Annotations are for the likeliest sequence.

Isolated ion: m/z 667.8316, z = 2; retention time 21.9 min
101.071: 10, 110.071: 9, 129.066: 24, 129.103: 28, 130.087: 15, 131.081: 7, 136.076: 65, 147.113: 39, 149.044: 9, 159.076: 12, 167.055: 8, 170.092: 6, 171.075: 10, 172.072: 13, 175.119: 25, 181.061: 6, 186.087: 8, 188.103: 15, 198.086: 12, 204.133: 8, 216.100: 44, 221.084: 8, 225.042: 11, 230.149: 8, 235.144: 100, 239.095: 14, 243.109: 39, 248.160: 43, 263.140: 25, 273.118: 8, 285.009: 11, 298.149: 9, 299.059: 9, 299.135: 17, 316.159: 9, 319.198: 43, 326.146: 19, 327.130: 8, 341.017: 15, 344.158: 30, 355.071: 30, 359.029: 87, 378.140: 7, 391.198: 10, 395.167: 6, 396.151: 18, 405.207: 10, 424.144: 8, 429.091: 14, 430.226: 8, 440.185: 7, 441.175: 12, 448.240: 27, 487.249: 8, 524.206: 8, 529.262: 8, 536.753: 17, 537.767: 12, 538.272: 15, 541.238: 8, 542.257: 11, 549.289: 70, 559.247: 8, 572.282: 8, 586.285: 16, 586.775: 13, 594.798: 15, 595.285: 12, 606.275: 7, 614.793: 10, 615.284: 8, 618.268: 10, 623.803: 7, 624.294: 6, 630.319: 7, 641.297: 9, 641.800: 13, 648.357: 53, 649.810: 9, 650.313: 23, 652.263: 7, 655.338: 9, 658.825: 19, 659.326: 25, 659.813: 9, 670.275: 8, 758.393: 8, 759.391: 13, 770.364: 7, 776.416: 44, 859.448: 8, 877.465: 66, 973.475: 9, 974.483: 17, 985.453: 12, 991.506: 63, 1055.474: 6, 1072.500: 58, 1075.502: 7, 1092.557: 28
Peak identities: 147.113 (y1) | 248.160 (y2) | 319.198 (y3) | 448.240 (y4) | 549.289 (y5) | 648.357 (y6) | 776.416 (y7) | 877.465 (y8) | 991.506 (y9) | 1092.557 (y10) | 129.066 (b2) | 243.109 (b3) | 344.158 (b4) | 559.247 (b6) | 129.103 (y1-H2O) | 130.087 (y1-NH3) | 230.149 (y2-H2O) | 430.226 (y4-H2O) | 759.391 (y7-NH3) | 859.448 (y8-H2O) | 974.483 (y9-NH3) | 487.249 (y9-H2O 2+) | 538.272 (y10-NH3 2+) | 594.798 (y11-H2O 2+) | 595.285 (y11-NH3 2+) | 623.803 (y12-NH3 2+) | 326.146 (b4-H2O) | 327.130 (b4-NH3) | 440.185 (b5-H2O) | 441.175 (b5-NH3) | 541.238 (b6-H2O) | 670.275 (b7-NH3) | 101.071 (a2) | 658.825 (p-H2O 2+) | 172.072 (int GN) | 188.103 (int NT-CO) | 198.086 (int NT-H2O) | 216.100 (int NT) | 273.118 (int GNT) | 659.326 (p-H2O 2+ iso1)
Candidates, best first:
1. AGNTNTQVTEATK, firm, 99%
Molecular formula: C53H91N17O23
Monoisotopic mass: 1333.6474 Da
Precursor error: +1.0 ppm
Bonds covered: 11 of 12
Precursor neutral mass: 1333.649 Da
Order not shown by the fragments: A1-G2

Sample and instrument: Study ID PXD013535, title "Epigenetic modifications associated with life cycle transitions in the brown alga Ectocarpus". Source organism: Ectocarpus siliculosus. Recorded for this sample: strain: Ec32; material: histones from isolated nuclei; extract: acid-extracted histones, SDS-PAGE gel band, protease digest. The digest was prepared with trypsin. For these measurements the instrument was Q Exactive HF-X and fragmentation was done by HCD.